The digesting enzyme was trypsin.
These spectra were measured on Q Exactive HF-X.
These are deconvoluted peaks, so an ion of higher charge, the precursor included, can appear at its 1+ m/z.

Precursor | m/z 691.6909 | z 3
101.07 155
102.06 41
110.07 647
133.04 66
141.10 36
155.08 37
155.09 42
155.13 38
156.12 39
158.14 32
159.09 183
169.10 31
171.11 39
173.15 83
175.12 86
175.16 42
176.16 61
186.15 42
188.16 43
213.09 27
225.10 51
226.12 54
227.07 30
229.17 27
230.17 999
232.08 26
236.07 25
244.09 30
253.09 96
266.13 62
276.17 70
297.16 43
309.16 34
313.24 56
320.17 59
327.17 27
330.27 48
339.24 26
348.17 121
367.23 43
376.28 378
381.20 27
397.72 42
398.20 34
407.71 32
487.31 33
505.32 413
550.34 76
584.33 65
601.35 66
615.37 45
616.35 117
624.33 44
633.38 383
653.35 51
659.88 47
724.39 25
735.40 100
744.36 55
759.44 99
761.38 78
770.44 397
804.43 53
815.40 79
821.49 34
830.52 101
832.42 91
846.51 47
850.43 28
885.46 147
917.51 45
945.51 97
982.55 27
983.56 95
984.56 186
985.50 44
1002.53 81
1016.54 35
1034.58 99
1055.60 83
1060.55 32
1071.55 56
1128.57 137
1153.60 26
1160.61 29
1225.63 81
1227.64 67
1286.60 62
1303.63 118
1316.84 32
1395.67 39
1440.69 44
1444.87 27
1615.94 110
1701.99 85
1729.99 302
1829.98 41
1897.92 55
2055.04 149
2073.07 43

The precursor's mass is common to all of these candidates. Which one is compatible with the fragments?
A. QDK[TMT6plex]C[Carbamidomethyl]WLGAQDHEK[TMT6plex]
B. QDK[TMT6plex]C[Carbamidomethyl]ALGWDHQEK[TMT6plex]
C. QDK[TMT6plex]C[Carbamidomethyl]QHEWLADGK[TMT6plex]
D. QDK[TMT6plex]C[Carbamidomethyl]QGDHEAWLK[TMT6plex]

B. Match counts for b and y ions: 9 for A, 17 for B, 6 for C and 6 for D.

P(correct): 99%
Assignments: a1 = 101.07 | imm E = 102.06 | imm H = 110.07 | imm C(cam) = 133.04 | imm W = 159.09 | int(LG) = 171.11 | int(DH-28) = 225.10 | b2-17 = 227.07 | cleaved tag = 230.17 | int(C[Carbamidomethyl]A) = 232.08 | b2 = 244.09 | int(DH) = 253.09 | int(HQ) = 266.13 | y1 = 376.28 | b4^2 = 381.20 | b5-18^2 = 407.71 | y2-18 = 487.31 | y2 = 505.32 | b3-17 = 584.33 | b3 = 601.35 | y3-18 = 615.37 | y3-17 = 616.35 | y3 = 633.38 | b4-17 = 744.36 | b4 = 761.38 | y4 = 770.44 | a5 = 804.43 | b5-17 = 815.40 | b5 = 832.42 | y5 = 885.46 | a6 = 917.51 | b6 = 945.51 | b7-17 = 985.50 | b7 = 1002.53 | y6 = 1071.55 | y7 = 1128.57 | b9-17 = 1286.60 | b9 = 1303.63 | b10 = 1440.69 | y11 = 1829.98 | prec = 2073.07